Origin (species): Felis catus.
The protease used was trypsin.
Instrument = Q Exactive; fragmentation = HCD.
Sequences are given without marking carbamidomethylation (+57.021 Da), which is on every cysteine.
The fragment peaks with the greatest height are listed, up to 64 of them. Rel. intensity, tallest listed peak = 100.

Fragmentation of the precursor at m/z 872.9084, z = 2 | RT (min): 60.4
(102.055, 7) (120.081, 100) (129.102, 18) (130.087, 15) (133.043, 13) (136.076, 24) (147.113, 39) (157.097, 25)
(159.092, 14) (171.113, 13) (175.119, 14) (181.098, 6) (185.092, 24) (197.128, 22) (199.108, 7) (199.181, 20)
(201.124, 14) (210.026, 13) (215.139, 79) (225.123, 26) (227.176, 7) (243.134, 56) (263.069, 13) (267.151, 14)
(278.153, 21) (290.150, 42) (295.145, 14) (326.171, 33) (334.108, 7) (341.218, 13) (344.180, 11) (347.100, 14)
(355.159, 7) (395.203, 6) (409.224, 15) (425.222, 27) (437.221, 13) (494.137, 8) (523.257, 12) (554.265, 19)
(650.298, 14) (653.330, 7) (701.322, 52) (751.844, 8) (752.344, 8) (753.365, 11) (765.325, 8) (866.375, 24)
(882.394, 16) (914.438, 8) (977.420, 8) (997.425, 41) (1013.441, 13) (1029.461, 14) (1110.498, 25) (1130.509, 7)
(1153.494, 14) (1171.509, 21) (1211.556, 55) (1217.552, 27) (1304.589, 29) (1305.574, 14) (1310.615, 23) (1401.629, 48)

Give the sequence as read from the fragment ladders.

Since the precursor at m/z 872.9084 has charge 2+, its neutral mass is 1743.802 Da.

y series, C-terminal residue first, counted from water plus a proton (19.018):
y1 147.113: +128.095 = K
y2 278.153: +131.040 = M
y3 425.222: +147.069 = F
y4 554.265: +129.043 = E
y5 653.330: +99.065 = V
y7 914.438: +261.108 = tentatively F + N, order unknown
y8 1029.461: +115.023 = D
y9 1130.509: +101.048 = T
y10 1217.552: +87.043 = S
y11 1304.589: +87.037 = S
y12 1401.629: +97.040 = P
What is left from the last y ion to MH+: 343.18 = residues left unassigned

b series | from N-terminus | start H+ (1.007):
b2 243.134: +242.127 = tentatively E + L/I, or K + N, order unknown
b3 344.180: +101.046 = T

What the steps support is <gap 242.127>TPSSTD<gap 261.108>VEFMK; they leave the rest open.

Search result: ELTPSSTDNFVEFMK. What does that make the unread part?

242.127 = EL (calculated 242.127)
261.108 = NF (calculated 261.111)
Peptide mass: 1743.803 Da (calculated).

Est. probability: 99%
Ions assigned: y1 = 147.113, y2 = 278.153, y3 = 425.222, y4 = 554.265, y5 = 653.330, y7 = 914.438, y8 = 1029.461, y9 = 1130.509, y10 = 1217.552, y11 = 1304.589, y12 = 1401.629, y12^2 = 701.322, y13^2 = 751.844, b2 = 243.134, b3 = 344.180, y1-H2O = 129.102, y1-NH3 = 130.087, b2-H2O = 225.123, b3-H2O = 326.171, a1 = 102.055, a2 = 215.139, PS-CO internal = 157.097, TP-CO internal = 171.113, TP-H2O internal = 181.098, PS internal = 185.092, TP internal = 199.108, FVEF internal = 523.257, imm F = 120.081, y13^2 isotope = 752.344